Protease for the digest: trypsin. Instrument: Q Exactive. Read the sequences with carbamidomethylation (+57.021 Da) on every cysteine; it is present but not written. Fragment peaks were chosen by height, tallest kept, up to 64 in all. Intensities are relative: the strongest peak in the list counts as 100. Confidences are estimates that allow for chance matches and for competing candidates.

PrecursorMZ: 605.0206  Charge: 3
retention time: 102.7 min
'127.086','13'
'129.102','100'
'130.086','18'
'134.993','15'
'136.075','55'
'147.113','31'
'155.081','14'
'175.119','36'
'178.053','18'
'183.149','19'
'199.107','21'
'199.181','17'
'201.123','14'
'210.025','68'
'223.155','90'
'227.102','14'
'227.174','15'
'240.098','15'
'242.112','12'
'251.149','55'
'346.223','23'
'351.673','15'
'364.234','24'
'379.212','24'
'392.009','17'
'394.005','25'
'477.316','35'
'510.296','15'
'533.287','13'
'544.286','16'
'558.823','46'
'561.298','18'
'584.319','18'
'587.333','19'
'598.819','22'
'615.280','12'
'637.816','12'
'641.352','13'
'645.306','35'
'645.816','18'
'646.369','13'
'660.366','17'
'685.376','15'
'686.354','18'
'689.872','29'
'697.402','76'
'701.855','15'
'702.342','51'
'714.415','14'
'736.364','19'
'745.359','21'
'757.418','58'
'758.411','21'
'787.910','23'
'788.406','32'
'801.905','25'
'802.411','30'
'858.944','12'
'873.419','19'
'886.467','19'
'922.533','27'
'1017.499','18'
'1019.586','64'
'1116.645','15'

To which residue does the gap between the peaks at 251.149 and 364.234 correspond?
The gap amounts to 113.085; the matching residue is leucine or isoleucine (L/I) at residue mass 113.084.

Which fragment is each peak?
y_1-H2O at 129.10; y_1-NH3 at 130.09; immonium Y at 136.08; y_1 at 147.11; y_2-NH3 at 201.12; a_2 at 223.16; b_2 at 251.15; b_3-H2O at 346.22; b_3 at 364.23; b_4 at 477.32; y_10^2+ at 510.30; y_11^2+ at 558.82; y_12^2+ at 587.33; b_6 at 697.40; y_9 at 922.53; y_10 at 1019.59; y_11 at 1116.65

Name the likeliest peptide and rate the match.
HILLYGPPGTGKTLFAK (high)

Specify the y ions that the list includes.
y1, y9, y10, y11 and y12.

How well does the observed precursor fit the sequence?
Calc. m/z 605.0172, error +5.6 ppm.